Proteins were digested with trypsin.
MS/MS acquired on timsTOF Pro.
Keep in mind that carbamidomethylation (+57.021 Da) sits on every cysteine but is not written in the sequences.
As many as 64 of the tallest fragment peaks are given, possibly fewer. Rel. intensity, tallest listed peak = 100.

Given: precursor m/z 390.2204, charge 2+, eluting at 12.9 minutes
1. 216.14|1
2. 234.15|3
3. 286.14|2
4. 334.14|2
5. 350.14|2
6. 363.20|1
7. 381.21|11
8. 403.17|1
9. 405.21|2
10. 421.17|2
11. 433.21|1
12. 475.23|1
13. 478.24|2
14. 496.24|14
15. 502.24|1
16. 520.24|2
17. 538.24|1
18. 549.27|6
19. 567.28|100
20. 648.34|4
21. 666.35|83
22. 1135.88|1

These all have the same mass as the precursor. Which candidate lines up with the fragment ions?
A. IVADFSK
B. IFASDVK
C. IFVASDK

The answer is A.

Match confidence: confident
Annotated peaks: 234.15 y2 | 286.14 int. VAD | 381.21 y3 | 421.17 int. ADFS | 433.21 int. VADF | 478.24 y4-H2O | 496.24 y4 | 549.27 y5-H2O | 567.28 y5 | 648.34 y6-H2O | 666.35 y6